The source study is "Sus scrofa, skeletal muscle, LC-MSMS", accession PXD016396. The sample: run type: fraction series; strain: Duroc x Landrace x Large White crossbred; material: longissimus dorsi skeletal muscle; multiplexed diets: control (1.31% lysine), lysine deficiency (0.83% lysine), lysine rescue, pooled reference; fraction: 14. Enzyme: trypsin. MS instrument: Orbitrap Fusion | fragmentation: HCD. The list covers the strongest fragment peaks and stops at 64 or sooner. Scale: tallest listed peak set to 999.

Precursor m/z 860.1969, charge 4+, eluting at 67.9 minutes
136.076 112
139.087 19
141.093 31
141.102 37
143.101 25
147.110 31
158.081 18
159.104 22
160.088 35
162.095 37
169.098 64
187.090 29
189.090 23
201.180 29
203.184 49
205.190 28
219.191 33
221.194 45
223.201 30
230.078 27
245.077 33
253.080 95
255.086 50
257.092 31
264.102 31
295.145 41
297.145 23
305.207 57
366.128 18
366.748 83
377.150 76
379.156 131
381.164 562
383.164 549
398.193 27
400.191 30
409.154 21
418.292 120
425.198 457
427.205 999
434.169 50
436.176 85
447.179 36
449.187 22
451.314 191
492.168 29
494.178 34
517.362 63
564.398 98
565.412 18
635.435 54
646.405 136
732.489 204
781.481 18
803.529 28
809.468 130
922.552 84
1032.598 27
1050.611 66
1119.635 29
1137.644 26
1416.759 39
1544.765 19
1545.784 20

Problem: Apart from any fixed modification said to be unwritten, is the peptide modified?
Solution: Yes. What should be reported: an iTRAQ 8-plex tag on the N-terminus, oxidation on M14 and an iTRAQ 8-plex tag on K26.

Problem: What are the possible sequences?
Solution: (itraq8)-IVEYLQSYDEITAM(ox)TGDGVNDAPALK(itraq8)
ID confidence: 0.99
Next best: nothing close

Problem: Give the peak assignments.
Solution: Y immonium at 136.076, internal GDG at 230.078, internal SYD at 366.128, y4++ at 366.748, internal AM(ox)TG at 377.150, internal QSY at 379.156, b1 at 418.292, y1 at 451.314, b2 at 517.362, y2 at 564.398, y3 at 635.435, b3 at 646.405, y4 at 732.489, y5 at 803.529, b4 at 809.468, b5 at 922.552, y7 at 1032.598, b6 at 1050.611, b7-H2O at 1119.635, b7 at 1137.644, b10 at 1544.765

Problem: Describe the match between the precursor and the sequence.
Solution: Error +1.5 ppm vs. calculated m/z 860.1956.

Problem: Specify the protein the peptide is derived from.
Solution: Calcium-transporting ATPase (ATP2A1, A0A8D1AY45), residues 686 to 711 (other genes whose proteins hold it: 4).

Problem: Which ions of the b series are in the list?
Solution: b1, b2, b3, b4, b5, b6, b7 and b10.